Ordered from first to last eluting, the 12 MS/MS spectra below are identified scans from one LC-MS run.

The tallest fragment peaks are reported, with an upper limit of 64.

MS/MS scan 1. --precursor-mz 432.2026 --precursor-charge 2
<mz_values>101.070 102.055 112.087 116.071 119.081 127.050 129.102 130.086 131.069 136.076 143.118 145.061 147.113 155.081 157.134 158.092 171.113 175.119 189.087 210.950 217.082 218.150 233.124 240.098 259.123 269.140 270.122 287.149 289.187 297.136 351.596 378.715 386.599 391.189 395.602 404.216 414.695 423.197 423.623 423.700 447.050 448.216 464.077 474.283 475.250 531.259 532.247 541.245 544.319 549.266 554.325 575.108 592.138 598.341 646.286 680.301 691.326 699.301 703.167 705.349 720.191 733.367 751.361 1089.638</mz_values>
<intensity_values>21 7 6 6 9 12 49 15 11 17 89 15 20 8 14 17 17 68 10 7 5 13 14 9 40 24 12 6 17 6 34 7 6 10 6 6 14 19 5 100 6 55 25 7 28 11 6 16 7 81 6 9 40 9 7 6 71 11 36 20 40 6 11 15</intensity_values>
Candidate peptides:
- QWTGSER (0.95)
Elemental formula: C36H54N12O13
Precursor mass error: -3.1 ppm
Precursor neutral mass: 862.391 Da
Order not fixed by the main ion series: Q1-W2, S5-E6
Fragment annotation: y(1) +R (175.119), y(3) +SE (391.189), y(4) +G (448.216), y(5) +T (549.266), y(1)-17 (158.092), y(5)-18 (531.259), b(2)-18 (297.136), a(1) (101.070), a(2) (287.149), p-18^2 (423.197), E immonium (102.055), R-17 immonium (112.087)
Probable second peptide in the scan: GLSEADAAK/2 at m/z 431.22, with y(1) (147.113), b(2) (171.113), y(2) (218.150), y(3) (289.187), y(4) (404.216), y(5) (475.250), y(7) (691.326)

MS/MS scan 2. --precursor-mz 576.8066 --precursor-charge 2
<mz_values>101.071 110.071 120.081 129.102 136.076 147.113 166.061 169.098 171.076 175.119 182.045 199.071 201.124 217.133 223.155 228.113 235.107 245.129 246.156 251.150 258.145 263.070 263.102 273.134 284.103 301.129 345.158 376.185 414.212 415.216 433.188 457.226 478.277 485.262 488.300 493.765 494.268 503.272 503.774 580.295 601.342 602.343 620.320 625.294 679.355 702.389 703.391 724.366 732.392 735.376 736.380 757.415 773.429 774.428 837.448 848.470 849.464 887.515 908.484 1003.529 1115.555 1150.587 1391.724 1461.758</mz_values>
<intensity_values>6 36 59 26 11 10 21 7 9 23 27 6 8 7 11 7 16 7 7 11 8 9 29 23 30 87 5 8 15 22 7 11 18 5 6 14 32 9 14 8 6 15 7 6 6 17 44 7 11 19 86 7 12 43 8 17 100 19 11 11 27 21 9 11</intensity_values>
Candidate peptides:
- FPALVNSYNK (0.90)
Elemental formula: C54H81N13O15
Precursor mass error: +1.0 ppm
Precursor neutral mass: 1151.599 Da
Order not fixed by the main ion series: N6-N9
Fragment annotation: y(1) +K (147.113), y(5) (625.294), y(6) +V (724.366), y(7) +L (837.448), y(8) +A (908.484), y(9)^2 +P (503.272), b(2) +FP (245.129), y(1)-18 (129.102), y(9)-18^2 (494.268), a(2) (217.133), F immonium (120.081), Y immonium (136.076)

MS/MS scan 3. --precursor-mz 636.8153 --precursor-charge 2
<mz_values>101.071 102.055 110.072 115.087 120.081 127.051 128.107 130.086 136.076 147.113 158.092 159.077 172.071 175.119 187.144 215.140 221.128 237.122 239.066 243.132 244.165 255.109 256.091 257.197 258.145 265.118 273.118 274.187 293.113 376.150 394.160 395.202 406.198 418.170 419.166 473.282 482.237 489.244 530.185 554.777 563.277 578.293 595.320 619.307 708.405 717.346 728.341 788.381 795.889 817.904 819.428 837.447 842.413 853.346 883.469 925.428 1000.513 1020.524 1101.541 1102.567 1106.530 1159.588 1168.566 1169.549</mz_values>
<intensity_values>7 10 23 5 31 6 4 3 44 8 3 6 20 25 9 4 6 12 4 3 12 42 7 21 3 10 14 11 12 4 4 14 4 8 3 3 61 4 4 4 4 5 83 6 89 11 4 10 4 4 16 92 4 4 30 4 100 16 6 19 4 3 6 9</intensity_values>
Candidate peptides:
- NGTYEIISGYR (0.99)
Elemental formula: C56H85N15O19
Precursor mass error: +1.1 ppm
From protein: Glutamate dehydrogenase (bb8, Q9VCN3)
Precursor neutral mass: 1271.616 Da
Order not fixed by the main ion series: N1-G2, G9-Y10
Fragment annotation: y(1) +R (175.119), y(3) +GY (395.202), y(4) +S (482.237), y(5) +I (595.320), y(6) +I (708.405), y(7) +E (837.447), y(8) +Y (1000.513), y(9) +T (1101.541), b(2) +NG (172.071), b(3) +T (273.118), y(1)-17 (158.092), y(5)-17 (578.293), y(7)-18 (819.428), b(3)-18 (255.109), b(3)-17 (256.091), b(4)-18 (418.170), int(GT) (159.077), int(EI-28) (215.140), int(TY-28) (237.122), int(EI) (243.132), int(ISG) (258.145), int(TY) (265.118), int(YE) (293.113), int(TYE-18) (376.150), int(TYE) (394.160), int(YEI) (406.198), E immonium (102.055), Y immonium (136.076)

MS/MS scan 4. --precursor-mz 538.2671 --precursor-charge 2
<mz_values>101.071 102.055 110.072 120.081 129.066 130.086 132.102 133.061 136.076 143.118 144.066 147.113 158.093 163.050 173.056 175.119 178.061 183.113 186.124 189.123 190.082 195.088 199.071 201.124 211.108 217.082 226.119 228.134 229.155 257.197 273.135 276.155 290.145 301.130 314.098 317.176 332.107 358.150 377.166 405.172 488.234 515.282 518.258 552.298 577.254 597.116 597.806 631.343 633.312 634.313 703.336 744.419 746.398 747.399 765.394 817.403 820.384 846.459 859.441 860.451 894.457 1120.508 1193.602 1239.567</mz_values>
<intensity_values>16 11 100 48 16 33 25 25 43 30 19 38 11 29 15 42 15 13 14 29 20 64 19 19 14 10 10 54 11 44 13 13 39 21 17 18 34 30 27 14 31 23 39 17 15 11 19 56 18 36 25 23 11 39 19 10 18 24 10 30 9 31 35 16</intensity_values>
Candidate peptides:
- DTDLLLDDR (0.99)
Elemental formula: C44H74N12O19
Precursor mass error: +0.3 ppm
From protein: AT05261p (CG31652, Q58CJ1)
Precursor neutral mass: 1074.520 Da
Order not fixed by the main ion series: D1-T2
Fragment annotation: y(1) +R (175.119), y(2) +D (290.145), y(3) +D (405.172), y(4) +L (518.258), y(5) +L (631.343), y(6) +L (744.419), y(7) +D (859.441), b(2) +DT (217.082), b(3) +D (332.107), y(1)-17 (158.093), b(2)-18 (199.071), b(3)-18 (314.098)

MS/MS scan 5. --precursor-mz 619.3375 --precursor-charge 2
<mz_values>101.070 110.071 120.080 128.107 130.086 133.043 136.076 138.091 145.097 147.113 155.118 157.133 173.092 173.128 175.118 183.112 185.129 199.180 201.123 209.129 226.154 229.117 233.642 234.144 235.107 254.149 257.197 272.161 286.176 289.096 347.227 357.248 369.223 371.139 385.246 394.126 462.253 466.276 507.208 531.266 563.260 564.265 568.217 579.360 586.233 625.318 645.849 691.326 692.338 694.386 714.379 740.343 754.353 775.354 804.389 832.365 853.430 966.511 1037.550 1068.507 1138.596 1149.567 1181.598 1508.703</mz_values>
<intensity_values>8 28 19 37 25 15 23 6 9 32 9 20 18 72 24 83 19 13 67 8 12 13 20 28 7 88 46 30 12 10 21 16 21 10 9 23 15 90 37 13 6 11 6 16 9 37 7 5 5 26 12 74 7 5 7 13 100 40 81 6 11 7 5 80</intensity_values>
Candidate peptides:
- VTALIDYDISK (0.99)
Elemental formula: C56H92N12O19
Precursor mass error: +0.2 ppm
From protein: Cilia- and flagella-associated protein 43 (Dmel\CG17687, Q9VU57)
Precursor neutral mass: 1236.660 Da
Order not fixed by the main ion series: none
Fragment annotation: y(1) +K (147.113), y(2) +S (234.144), y(3) +I (347.227), y(4) +D (462.253), y(5) +Y (625.318), y(6) +D (740.343), y(7) +I (853.430), y(8) +L (966.511), y(9) +A (1037.550), y(10) +T (1138.596), b(2) +VT (201.123), b(3) +A (272.161), b(4) +L (385.246), y(1)-17 (130.086), b(2)-18 (183.112), b(3)-18 (254.149), a(2) (173.128), a(4) (357.248), int(TA-28) (145.097), int(AL-28) (157.133), int(TA) (173.092), int(AL) (185.129), int(ID) (229.117), int(TAL) (286.176), int(DYD) (394.126), int(IDYD) (507.208), Y immonium (136.076)

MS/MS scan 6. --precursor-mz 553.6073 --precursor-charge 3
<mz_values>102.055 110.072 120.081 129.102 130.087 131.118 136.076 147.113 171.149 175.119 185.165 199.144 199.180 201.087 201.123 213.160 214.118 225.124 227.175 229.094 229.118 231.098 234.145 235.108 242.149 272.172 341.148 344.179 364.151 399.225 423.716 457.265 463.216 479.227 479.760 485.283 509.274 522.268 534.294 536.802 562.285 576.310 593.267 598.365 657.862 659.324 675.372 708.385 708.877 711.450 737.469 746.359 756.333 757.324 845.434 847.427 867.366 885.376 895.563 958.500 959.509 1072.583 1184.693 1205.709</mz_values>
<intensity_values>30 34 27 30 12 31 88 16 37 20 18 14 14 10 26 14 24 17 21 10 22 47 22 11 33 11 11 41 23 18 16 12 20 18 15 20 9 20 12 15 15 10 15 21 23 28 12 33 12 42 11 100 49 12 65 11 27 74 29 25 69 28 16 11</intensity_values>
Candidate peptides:
- VVEAYLVEYNNMSK (0.99)
Elemental formula: C74H115N17O24S
Precursor mass error: -1.3 ppm
From protein: Dynein axonemal heavy chain 7 (Dhc36C, A0A6H2EJG3)
Precursor neutral mass: 1657.800 Da
Order not fixed by the main ion series: E3-A4, N11-M12
Fragment annotation: y(1) +K (147.113), y(2) +S (234.145), y(4) +NM (479.227), y(5) +N (593.267), y(6) +Y (756.333), y(7) +E (885.376), b(2) +VV (199.144), b(4) +EA (399.225), b(5) +Y (562.285), b(6) +L (675.372), y(1)-18 (129.102), y(1)-17 (130.087), y(7)-18 (867.366), a(2) (171.149), a(5) (534.294), int(EAY) (364.151), int(VEAY) (463.216), E immonium (102.055), Y immonium (136.076)

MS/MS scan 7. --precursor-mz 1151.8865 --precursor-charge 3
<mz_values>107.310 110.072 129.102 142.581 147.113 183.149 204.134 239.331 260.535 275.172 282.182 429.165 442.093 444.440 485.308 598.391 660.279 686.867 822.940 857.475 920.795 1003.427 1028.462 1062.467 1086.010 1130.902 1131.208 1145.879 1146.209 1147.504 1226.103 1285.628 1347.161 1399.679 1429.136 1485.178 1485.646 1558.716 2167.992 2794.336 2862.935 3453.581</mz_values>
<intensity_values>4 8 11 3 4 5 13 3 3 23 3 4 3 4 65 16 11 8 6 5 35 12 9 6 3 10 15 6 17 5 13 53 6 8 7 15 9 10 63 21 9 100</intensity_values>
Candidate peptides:
- FM[Oxidation]EVHTNQPGLQFSTANHLPSEDGSDIPIAGK (0.90)
Elemental formula: C150H229N41O51S
Precursor mass error: +2.0 ppm
From protein: Aldose 1-epimerase (Galml1, Q8MR63)
Precursor neutral mass: 3452.638 Da
Order not fixed by the main ion series: F1-H5, N7-Q8, P9-H18, P20-D23, G24-D26, P28-I29
Fragment annotation: y(1) +K (147.113), y(2) +G (204.134), y(3) +A (275.172), y(5) +PI (485.308), y(6) +I (598.391), y(9) +GSD (857.475), y(13) (1285.628), y(24)^2 (1226.103), y(26)^2 +NQ (1347.161), y(27) +T (2794.336), b(5) (660.279), b(8) +TNQ (1003.427), b(18)^2 (1028.462), b(27)^2 (1485.178), y(1)-18 (129.102), p-18^3 (1145.879), p-17^3 (1146.209), int(PIA) (282.182), H immonium (110.072)

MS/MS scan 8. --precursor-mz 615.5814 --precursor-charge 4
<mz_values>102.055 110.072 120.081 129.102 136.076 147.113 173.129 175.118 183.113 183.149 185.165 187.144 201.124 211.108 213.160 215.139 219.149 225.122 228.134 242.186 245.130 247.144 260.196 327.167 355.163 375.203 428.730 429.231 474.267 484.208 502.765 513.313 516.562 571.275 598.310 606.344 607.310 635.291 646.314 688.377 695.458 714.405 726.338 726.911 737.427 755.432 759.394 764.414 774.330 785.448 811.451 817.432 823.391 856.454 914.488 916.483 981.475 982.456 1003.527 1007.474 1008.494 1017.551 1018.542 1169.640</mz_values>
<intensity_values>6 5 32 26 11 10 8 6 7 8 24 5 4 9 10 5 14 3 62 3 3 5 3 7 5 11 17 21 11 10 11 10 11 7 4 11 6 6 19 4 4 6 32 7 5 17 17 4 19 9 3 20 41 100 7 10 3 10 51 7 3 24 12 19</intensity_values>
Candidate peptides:
- KLVDELGLDEIKVPSPPDTHEK (0.90)
Elemental formula: C109H179N27O37
Precursor mass error: +0.4 ppm
From protein: Uncharacterized protein (CG2164, Q8IMJ2)
Precursor neutral mass: 2458.296 Da
Order not fixed by the main ion series: K1-L2, V3-G7, L8-V13, P14-S15, P17-E21
Fragment annotation: y(1) +K (147.113), y(6) (726.338), y(7) +P (823.391), y(9) +PS (1007.474), b(2) +KL (242.186), b(7) (755.432), b(13)^2 (726.911), y(1)-18 (129.102), y(6)-17^2 (355.163), b(7)-18 (737.427), E immonium (102.055), H immonium (110.072)
Probable second peptide in the scan: LNFPIGDIGER/2 at m/z 615.83, with y(1) (175.118), b(2) (228.134), b(3) (375.203), y(4) (474.267), y(6) (646.314), y(7) (759.394), y(8) (856.454)

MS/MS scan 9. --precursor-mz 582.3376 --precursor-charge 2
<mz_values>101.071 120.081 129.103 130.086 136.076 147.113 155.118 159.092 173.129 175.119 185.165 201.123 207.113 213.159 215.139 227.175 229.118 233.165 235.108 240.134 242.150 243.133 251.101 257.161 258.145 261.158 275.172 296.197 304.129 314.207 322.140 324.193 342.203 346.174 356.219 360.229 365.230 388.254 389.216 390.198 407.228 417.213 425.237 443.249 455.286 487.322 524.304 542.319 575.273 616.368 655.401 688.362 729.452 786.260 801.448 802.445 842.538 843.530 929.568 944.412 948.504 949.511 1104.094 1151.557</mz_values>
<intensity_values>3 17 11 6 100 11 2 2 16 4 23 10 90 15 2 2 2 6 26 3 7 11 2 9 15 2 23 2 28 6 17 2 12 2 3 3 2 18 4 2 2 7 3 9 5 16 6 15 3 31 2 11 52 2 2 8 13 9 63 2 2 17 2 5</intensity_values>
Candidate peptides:
- AYSLLEVIQK (0.99)
Elemental formula: C54H90N12O16
Precursor mass error: +0.7 ppm
From protein: Dynein axonemal heavy chain 7 (Dhc36C, A0A6H2EJG3)
Precursor neutral mass: 1162.661 Da
Order not fixed by the main ion series: A1-Y2
Fragment annotation: y(1) +K (147.113), y(2) +Q (275.172), y(3) +I (388.254), y(4) +V (487.322), y(5) +E (616.368), y(6) +L (729.452), y(6)^2 (365.230), y(7) +L (842.538), y(8) +S (929.568), b(2) +AY (235.108), b(3) +S (322.140), y(1)-18 (129.103), y(1)-17 (130.086), y(2)-18 (257.161), y(2)-17 (258.145), b(3)-18 (304.129), b(4)-18 (417.213), a(2) (207.113), int(SL-28) (173.129), int(SL) (201.123), int(LE-28) (215.139), int(LL) (227.175), int(EV) (229.118), int(IQ) (242.150), int(LE) (243.133), int(YS) (251.101), int(SLL-18) (296.197), int(SLL) (314.207), int(LEV-18) (324.193), int(LEV) (342.203), int(LLE) (356.219), int(SLLE) (443.249), int(LLEV) (455.286), Q immonium (101.071), Y immonium (136.076)
Probable second peptide in the scan: VLFLLNADAGK/2 at m/z 580.84, with b(2) (213.159), b(3) (360.229), y(4) (390.198), y(7) (688.362), y(8) (801.448)

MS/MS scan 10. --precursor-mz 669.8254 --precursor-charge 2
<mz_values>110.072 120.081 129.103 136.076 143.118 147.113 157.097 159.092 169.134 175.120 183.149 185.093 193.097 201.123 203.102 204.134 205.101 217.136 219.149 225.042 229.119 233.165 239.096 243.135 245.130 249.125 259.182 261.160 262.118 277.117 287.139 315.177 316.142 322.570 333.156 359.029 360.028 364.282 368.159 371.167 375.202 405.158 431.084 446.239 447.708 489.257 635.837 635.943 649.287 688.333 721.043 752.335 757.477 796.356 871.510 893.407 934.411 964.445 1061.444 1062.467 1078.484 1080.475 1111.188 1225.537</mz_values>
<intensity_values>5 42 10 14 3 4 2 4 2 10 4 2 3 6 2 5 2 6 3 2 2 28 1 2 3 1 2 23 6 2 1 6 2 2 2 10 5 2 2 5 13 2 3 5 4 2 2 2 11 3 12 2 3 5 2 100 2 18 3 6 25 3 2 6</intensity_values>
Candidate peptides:
- IFNAPFC[Carbamidomethyl]WQR (0.99)
Elemental formula: C63H87N17O14S
Precursor mass error: +1.7 ppm
Precursor neutral mass: 1337.636 Da
Order not fixed by the main ion series: I1-F2, W8-Q9
Fragment annotation: y(1) +R (175.120), y(3) +WQ (489.257), y(4) +C[Carbamidomethyl] (649.287), y(5) +F (796.356), y(6) +P (893.407), y(7) +A (964.445), y(8) +N (1078.484), b(2) +IF (261.160), b(3) +N (375.202), b(4) +A (446.239), a(2) (233.165), int(PF) (245.130), int(FN) (262.118), int(FNA) (333.156), int(PFC[Carbamidomethyl]) (405.158), F immonium (120.081), W immonium (159.092)

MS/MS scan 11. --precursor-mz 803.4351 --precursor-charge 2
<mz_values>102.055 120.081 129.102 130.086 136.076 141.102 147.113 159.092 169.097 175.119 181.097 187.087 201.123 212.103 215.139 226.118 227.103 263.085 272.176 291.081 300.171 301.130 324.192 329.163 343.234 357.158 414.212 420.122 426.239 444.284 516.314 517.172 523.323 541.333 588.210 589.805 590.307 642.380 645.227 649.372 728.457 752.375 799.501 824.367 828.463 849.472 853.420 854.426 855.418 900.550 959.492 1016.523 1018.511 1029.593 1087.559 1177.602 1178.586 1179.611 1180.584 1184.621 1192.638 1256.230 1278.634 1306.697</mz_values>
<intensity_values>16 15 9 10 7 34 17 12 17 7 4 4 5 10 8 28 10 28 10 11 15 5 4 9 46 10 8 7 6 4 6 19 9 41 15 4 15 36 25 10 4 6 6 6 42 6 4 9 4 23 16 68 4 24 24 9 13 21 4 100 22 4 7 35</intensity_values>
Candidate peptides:
- IWNYETALVELVR (0.99)
Elemental formula: C75H116N18O21
Precursor mass error: -0.4 ppm
From protein: AT22944p (tous, Q8IHA3)
Precursor neutral mass: 1604.856 Da
Order not fixed by the main ion series: I1-W2, A7-V9, E10-V12
Fragment annotation: y(1) +R (175.119), y(4) +ELV (516.314), y(7) +ALV (799.501), y(8) +T (900.550), y(9) +E (1029.593), y(11) +NY (1306.697), b(2) +IW (300.171), b(3) +N (414.212), a(2) (272.176), E immonium (102.055), Y immonium (136.076), W immonium (159.092)

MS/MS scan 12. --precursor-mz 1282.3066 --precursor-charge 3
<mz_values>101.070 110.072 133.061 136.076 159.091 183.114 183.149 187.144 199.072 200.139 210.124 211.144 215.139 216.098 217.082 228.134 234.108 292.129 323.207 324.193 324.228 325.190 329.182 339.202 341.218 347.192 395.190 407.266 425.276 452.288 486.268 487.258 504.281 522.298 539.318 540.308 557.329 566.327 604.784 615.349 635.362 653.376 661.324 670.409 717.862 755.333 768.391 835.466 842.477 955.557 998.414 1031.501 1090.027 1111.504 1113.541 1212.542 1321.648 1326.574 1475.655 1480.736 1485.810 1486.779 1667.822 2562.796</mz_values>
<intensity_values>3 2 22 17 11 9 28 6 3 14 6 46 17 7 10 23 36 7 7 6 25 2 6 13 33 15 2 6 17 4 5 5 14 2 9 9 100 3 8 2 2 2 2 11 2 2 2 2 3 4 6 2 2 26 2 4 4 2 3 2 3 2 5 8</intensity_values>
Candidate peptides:
- QVIYPIQLNSSIEWYQNTPPAEHSYSELPLLTN (0.90)
Elemental formula: C176H262N42O55
Precursor mass error: -0.4 ppm
Precursor neutral mass: 3843.898 Da
Order not fixed by the main ion series: Q1-V2, P5-Q7, N9-T18, P19-E27, P29-L30
Fragment annotation: y(1) +N (133.061), y(2) +T (234.108), y(3) +L (347.192), y(5) +PL (557.329), y(6) +L (670.409), y(15) (1667.822), b(2) +QV (228.134), b(3) +I (341.218), b(4) +Y (504.281), b(7) +PIQ (842.477), b(8) +L (955.557), y(2)-18 (216.098), y(2)-17 (217.082), y(3)-18 (329.182), y(5)-18 (539.318), y(5)-17 (540.308), b(2)-18 (210.124), b(3)-18 (323.207), b(3)-17 (324.193), b(4)-18 (486.268), b(4)-17 (487.258), a(1) (101.070), a(2) (200.139), int(PI-28) (183.149), int(LT-28) (187.144), int(PI) (211.144), int(LT) (215.139), int(YQ) (292.129), int(LPL) (324.228), int(PIQ) (339.202), int(PPAE) (395.190), int(PLLT) (425.276), int(PIQL) (452.288), int(PIQLN) (566.327), H immonium (110.072), Y immonium (136.076), W immonium (159.091)

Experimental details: The sample was sourced from Drosophila melanogaster. Proteomic analysis of sperm isolated from seminal vesicles of Drosophila melanogaster males to expand the sperm proteome. Sperm came from 7-day-old virgin and mated males, about 300 males pooled per replicate, with two biological replicates per condition planned. The sample: strain: w1118; material: sperm from seminal vesicles; time: 7 days old; medium: cornmeal medium. Digestion: trypsin. Mass spectrometer: Q Exactive.